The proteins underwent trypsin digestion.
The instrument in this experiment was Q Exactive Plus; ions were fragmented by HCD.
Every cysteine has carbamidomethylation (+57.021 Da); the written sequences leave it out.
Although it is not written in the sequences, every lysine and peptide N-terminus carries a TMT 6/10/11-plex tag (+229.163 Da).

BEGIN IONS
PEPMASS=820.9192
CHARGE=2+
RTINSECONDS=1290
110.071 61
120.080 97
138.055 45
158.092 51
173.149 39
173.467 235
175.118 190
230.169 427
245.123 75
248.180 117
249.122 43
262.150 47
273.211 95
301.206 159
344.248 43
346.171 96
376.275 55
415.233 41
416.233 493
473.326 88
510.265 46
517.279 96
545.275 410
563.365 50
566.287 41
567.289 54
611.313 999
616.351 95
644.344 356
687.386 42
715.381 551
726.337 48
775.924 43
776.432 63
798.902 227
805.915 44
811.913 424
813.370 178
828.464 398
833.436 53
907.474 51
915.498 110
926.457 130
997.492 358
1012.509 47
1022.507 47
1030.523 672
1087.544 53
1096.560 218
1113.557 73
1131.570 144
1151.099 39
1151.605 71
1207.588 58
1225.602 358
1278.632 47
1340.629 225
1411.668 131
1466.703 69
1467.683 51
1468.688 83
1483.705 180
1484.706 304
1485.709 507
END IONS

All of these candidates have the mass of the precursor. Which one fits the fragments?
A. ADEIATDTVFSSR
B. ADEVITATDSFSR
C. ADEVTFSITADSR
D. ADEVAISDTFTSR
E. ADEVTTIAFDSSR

D: ADEVAISDTFTSR. Matched b and y ions by option: 9 for A, 11 for B, 11 for C, 21 for D and 11 for E.

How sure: 0.99
Fragment ions: imm F = 120.080; y1-17 = 158.092; y1 = 175.118; tag ion = 230.169; y2-17 = 245.123; internal-TF = 249.122; y2 = 262.150; a1 = 273.211; b1 = 301.206; y3-17 = 346.171; b2 = 416.233; y4 = 510.265; a3 = 517.279; b3 = 545.275; y5 = 611.313; a4 = 616.351; b4 = 644.344; a5 = 687.386; b5 = 715.381; y6 = 726.337; parent-18(2+) = 811.913; y7 = 813.370; b6 = 828.464; b7 = 915.498; y8 = 926.457; y9 = 997.492; b8-18 = 1012.509; b8 = 1030.523; y10 = 1096.560; b9-18 = 1113.557; b9 = 1131.570; y11-18 = 1207.588; y11 = 1225.602; b10 = 1278.632; y12 = 1340.629